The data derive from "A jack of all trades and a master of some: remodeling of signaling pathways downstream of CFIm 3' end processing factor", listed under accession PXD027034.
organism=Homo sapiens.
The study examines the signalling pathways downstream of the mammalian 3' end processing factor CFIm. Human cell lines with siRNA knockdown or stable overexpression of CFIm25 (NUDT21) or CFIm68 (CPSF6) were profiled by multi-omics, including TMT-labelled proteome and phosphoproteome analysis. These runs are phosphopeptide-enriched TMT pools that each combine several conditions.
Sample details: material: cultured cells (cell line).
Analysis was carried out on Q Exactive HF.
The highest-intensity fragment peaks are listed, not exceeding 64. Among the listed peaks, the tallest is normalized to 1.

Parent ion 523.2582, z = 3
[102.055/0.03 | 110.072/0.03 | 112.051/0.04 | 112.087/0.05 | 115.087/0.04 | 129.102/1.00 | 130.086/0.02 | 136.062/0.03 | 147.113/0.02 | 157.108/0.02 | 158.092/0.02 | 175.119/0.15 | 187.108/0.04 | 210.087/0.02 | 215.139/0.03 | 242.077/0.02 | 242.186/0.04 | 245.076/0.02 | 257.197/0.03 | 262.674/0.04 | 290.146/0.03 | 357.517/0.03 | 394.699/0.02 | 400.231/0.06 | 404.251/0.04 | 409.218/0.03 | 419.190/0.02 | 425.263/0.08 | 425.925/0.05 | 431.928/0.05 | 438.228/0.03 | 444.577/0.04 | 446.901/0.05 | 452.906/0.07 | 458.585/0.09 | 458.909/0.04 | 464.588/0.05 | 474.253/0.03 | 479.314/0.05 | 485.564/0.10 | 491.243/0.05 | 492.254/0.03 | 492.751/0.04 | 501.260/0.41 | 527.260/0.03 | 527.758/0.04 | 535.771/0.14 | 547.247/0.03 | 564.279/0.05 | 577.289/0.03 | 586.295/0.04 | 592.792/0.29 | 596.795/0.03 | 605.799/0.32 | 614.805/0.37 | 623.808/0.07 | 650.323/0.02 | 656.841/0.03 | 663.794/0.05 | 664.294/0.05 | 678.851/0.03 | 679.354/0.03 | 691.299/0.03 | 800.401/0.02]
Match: LKGTS(ph)PSSSSRPQR [0.95]
PTMs: phosphorylation on S5 | Formula: C60H107N22O25P | Error: +0.8 ppm | Matched intensity: 32% | From protein: Nuclear pore complex protein Nup93 (NUP93, Q8N1F7) | Position in protein: 763-776 | Taxon: Homo sapiens | Neutral mass: 1566.753 Da | Order not fixed by the main ion series: G3-S5, P6-S7, S8-R11, P12-Q13
Matched peaks:
m/z 112.087: Imm-R-NH3
m/z 157.108: y1-H2O
m/z 158.092: y1-NH3
m/z 175.119: y1
m/z 242.186: b2
m/z 400.231: y3
m/z 409.218: y7^2
m/z 485.564: y13^3
m/z 492.254: y9-H2O^2
m/z 492.751: y9-NH3^2
m/z 501.260: y9^2
m/z 586.295: y11-H3PO4^2
m/z 614.805: y12-H3PO4^2
m/z 663.794: y12^2
m/z 664.294: y12^2+i
m/z 678.851: y13-H3PO4^2
m/z 679.354: y13-H3PO4^2+i
m/z 800.401: y7-NH3